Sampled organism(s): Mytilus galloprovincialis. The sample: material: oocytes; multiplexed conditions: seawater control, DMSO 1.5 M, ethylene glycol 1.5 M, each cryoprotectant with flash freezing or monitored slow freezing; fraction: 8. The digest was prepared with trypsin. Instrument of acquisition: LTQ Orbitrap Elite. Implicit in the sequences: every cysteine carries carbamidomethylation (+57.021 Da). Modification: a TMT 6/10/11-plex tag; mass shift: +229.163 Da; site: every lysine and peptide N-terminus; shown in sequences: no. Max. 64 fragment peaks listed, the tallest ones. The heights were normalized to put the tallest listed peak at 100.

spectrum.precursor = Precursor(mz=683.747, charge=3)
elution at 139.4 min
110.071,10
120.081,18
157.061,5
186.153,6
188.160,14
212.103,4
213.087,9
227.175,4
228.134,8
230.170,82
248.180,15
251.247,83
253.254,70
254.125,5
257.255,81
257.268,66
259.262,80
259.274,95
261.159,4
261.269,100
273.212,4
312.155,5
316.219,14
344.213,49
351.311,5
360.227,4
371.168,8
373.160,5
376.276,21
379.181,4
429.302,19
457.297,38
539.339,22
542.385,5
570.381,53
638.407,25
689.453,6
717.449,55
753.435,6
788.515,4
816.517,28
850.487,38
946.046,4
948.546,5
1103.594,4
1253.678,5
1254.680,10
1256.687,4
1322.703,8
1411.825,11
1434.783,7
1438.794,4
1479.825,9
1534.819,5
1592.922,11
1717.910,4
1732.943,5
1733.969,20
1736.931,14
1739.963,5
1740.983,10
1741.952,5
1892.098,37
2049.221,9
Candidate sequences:
1. NILFVINRPDVYK, 0.99
Modified residues: only the fixed ones; Formula: C91[13C]8H159N21[15N]2O23; Theoretical neutral mass: 2048.2188 Da; Cleavages seen: 10 of 12; Observed mass: 2048.219 Da; Order not fixed by the main ion series: I6-R8
Ion assignments: immonium F = 120.081, tag ion = 230.170, internal PDV = 312.155, a1 = 316.219, b1 = 344.213, internal LFV = 360.227, y1 = 376.276, a2 = 429.302, b2 = 457.297, y2 = 539.339, a3 = 542.385, b3 = 570.381, y3 = 638.407, a4 = 689.453, b4 = 717.449, y4 = 753.435, b5 = 816.517, y5 = 850.487, y7-NH3 = 1103.594, b10 = 1411.825, y11 = 1592.922, prec = 2049.221